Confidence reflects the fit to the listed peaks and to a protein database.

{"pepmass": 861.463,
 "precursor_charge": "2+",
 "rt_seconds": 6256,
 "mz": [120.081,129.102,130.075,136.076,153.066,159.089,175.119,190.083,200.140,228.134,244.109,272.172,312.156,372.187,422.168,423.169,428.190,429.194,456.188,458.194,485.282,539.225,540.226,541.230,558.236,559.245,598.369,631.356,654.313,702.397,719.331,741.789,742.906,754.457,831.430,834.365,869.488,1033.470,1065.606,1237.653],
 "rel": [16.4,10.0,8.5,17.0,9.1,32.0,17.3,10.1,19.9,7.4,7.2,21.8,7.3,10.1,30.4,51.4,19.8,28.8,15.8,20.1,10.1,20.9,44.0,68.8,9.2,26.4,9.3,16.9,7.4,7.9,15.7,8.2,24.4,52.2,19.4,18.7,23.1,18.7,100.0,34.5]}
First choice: TGVNLGDPVDGVLNVPR (very strong)
Chemical formula: C74H124N22O25
Bonds covered: 8 of 16
Observed mass: 1720.911 Da
Peptide ends: one end was not made by the enzyme
Order taken from the database: T1-N4, L5-D7, P8-V9, G11-V12, N14-V15
Explained peaks: 175.119 = y1, 272.172 = y2, 485.282 = y4, 598.369 = y5, 754.457 = y7, 869.488 = y8, 1065.606 = y10, 372.187 = b4, 1237.653 = b13, 312.156 = internal-DPV

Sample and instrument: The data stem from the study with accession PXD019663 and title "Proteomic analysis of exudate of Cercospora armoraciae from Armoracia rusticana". Origin (species): Cercospora armoraciae. This study characterises the proteins in droplet exudate produced by the horseradish leaf spot pathogen Cercospora armoraciae grown on potato dextrose agar, to explore the exudate's possible role in virulence. A single pooled exudate sample was analysed by shotgun proteomics, with no comparison groups. Recorded for this sample: material: hyphal exudate droplets; medium: potato dextrose agar; time: 20 days growth. Digestion protease: trypsin. The measurements were made on Orbitrap Fusion Lumos.